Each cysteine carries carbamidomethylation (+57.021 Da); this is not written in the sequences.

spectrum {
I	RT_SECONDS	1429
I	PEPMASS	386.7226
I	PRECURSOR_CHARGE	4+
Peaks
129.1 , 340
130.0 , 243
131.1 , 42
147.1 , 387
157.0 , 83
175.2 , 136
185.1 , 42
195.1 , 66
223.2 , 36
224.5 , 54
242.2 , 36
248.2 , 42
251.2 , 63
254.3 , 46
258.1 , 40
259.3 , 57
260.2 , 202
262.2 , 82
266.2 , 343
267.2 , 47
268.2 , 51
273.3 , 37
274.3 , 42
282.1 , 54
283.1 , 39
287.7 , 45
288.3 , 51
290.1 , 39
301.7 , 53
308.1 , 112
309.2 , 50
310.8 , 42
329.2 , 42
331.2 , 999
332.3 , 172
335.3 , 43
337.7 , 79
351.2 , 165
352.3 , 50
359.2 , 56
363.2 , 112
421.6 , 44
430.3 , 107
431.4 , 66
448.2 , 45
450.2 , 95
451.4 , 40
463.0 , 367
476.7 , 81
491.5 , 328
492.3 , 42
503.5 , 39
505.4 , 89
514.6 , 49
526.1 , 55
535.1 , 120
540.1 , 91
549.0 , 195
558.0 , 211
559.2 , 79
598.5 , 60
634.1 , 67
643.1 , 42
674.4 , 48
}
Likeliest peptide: AGHLPSGPRPGSVAIK
P(correct): 0.99
Modified residues: none; Chemical formula: C68H114N22O19; Calculated monoisotopic mass: 1542.8631 Da; Bonds covered: 10 of 15; Residues whose order the peaks leave open: A1-G2, L4-P5, R9-S12
Matched peaks: {"b2": 129.1, "y1": 147.1, "y2-H2O": 242.2, "y2": 260.2, "b3": 266.2, "y3": 331.2, "b8++": 359.2, "y4": 430.3, "y9++": 463.0, "y10++": 491.5, "b11-H2O++": 505.4, "y11++": 535.1, "b12-H2O++": 549.0, "b12++": 558.0}

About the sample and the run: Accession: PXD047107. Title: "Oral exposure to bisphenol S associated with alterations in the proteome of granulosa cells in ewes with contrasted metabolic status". Taxonomy: Ovis aries. Cleavage enzyme: trypsin. The mass spectrometer was LTQ Orbitrap Velos. Fragment tolerance: 0.5 m/z.